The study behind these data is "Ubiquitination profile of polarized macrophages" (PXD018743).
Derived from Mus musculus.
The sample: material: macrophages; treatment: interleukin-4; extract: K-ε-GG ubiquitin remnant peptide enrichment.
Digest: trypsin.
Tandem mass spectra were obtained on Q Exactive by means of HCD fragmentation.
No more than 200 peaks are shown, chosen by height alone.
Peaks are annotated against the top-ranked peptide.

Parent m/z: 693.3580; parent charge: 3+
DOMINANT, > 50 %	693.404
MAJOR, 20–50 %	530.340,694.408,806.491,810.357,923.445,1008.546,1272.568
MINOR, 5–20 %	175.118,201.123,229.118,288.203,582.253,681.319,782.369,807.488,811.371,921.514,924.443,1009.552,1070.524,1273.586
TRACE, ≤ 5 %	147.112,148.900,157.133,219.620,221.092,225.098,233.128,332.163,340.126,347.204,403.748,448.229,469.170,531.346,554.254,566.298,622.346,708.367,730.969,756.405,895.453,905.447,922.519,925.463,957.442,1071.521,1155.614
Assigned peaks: 175.118 y1 +R, 288.203 y2 +I, 530.340 y3 +K(gg), 347.204 y4++ +Y, 806.491 y5 +I, 403.748 y5++, 921.514 y6 +D, 1008.546 y7 +S, 1155.614 y8 +F, 925.463 y14++, 229.118 b2 +DL, 566.298 b5 +ISH, 681.319 b6 +D, 810.357 b7 +E, 923.445 b8 +L, 1070.524 b9 +F, 1272.568 b11 +SD, 332.163 b6-H2O++, 905.447 b8-H2O, 201.123 a2, 782.369 a7, 895.453 a8, 225.098 int. SH, 340.126 int. SHD, 469.170 int. SHDE, 531.346 y3 iso1, 807.488 y5 iso1, 922.519 y6 iso1, 924.443 b8 iso1, 1009.552 y7 iso1, 1071.521 b9 iso1
Candidate: DLISHDELFSDIYK(gg)IR (confident, 99%)
Share of listed intensity explained: 66%; Cleavages seen: 12 of 15; Source protein: Translationally-controlled tumor protein (Tpt1, P63028); Organism: Mus musculus; Order taken from the database: D1-L2, I3-H5